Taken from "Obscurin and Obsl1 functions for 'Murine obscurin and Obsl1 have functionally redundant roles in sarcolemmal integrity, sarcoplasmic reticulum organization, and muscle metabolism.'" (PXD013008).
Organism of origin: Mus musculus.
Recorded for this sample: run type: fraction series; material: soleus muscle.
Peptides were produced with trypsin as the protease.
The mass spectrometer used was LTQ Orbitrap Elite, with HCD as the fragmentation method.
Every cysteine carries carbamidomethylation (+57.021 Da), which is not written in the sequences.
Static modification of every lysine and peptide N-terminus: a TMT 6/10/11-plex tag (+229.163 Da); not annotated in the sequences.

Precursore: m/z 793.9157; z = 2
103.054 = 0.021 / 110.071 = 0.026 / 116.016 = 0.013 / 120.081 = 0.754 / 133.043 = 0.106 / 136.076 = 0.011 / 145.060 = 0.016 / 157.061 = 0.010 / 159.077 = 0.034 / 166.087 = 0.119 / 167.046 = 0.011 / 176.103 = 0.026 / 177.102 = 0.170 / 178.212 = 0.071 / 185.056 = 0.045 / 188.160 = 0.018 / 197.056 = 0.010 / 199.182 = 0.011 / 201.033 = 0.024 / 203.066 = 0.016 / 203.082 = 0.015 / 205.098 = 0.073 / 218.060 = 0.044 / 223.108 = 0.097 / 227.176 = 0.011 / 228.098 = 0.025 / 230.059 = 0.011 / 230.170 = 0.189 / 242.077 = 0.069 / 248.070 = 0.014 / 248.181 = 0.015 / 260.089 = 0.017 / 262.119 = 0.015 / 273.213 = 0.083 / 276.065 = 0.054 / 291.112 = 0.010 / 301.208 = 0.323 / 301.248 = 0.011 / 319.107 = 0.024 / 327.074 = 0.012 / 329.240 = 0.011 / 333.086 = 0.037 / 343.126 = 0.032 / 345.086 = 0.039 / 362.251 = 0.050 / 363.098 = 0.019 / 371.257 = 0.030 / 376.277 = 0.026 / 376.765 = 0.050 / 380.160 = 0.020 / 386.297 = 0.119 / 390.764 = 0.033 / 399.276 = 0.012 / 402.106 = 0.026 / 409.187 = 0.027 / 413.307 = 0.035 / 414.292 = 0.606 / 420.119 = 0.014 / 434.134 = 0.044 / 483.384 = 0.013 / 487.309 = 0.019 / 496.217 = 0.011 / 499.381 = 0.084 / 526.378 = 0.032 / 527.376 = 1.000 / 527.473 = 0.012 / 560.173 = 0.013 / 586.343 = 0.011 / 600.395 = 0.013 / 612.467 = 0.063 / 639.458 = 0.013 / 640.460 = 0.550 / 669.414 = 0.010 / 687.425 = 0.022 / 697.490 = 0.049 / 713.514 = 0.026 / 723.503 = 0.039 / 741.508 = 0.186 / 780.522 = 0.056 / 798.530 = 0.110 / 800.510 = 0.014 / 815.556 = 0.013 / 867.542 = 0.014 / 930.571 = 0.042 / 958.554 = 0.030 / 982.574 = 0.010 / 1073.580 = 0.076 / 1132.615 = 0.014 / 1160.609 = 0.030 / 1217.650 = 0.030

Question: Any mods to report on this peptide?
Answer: None.

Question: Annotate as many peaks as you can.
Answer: 166.087: y1 +F, 223.108: y2 +G, 301.208: b1 +A, 414.292: b2 +I, 527.376: b3 +L, 640.460: b4 +I, 741.508: b5 +T, 798.530: b6 +G, 958.554: b7 +C, 1073.580: b8 +D, 1217.650: b10 +SG, 205.098: y2-H2O, 409.187: y4-H2O, 496.217: y5-H2O, 723.503: b5-H2O, 780.522: b6-H2O, 273.213: a1, 386.297: a2, 499.381: a3, 612.467: a4, 713.514: a5, 930.571: a7, 145.060: internal SG, 159.077: internal TG, 185.056: internal DS-H2O, 199.182: internal IL-CO, 203.066: internal DS, 218.060: internal GC, 227.176: internal IL, 242.077: internal DSG-H2O, 248.070: internal CD-CO, 260.089: internal DSG, 262.119: internal GFG, 276.065: internal CD, 319.107: internal TGC, 333.086: internal GCD, 345.086: internal CDS-H2O, 363.098: internal CDS, 420.119: internal GCDS, 434.134: internal TGCD, 120.081: immonium F, 133.043: immonium C(cam), 230.170: tag ion

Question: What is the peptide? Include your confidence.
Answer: AILITGCDSGFGF (90%)

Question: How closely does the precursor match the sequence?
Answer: theoretical_mz=793.9079; error=+9.8 ppm.

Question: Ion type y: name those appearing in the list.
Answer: y1 and y2.

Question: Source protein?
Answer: D-beta-hydroxybutyrate dehydrogenase, mitochondrial (Bdh1, Q80XN0), residues 57 to 69.